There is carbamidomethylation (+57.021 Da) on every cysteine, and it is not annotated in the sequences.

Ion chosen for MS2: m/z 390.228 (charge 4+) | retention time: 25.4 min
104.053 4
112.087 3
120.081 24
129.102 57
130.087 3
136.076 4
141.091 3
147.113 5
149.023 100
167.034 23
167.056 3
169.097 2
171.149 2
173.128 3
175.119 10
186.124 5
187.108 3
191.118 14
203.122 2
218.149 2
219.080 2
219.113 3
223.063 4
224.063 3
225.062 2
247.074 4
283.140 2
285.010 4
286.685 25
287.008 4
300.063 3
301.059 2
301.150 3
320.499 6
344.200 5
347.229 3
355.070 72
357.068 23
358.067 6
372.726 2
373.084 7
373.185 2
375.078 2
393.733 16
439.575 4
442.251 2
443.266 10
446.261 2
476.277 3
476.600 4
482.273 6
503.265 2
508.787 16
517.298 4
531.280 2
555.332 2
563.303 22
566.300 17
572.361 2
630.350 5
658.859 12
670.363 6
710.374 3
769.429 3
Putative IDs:
1. LKGKDMVVDIQRR 99%
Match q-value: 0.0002
From protein: Nuclear migration protein nudC (NUDC, Q9Y266)
Residues: 193-205
Ions assigned: 286.685 y4(2+) | 566.300 y9(2+) | 393.733 y6(2+) | 508.787 y8(2+) | 658.859 y11(2+) | 443.266 y7(2+) | 175.119 y1 | 670.363 y5-NH3 | 482.273 y12(3+) | 344.200 y5(2+) | 630.350 y10(2+) | 104.053 imm(M) | 439.575 y11(3+) | 112.087 imm(R-NH3) | 769.429 y6-NH3 | 301.150 GKD internal | 555.332 y4-NH3 | 442.251 y3-NH3 | 572.361 y4

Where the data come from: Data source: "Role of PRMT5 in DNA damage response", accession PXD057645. The sample comes from Homo sapiens. Protease used: trypsin. Measured on Orbitrap Exploris 240 (HCD).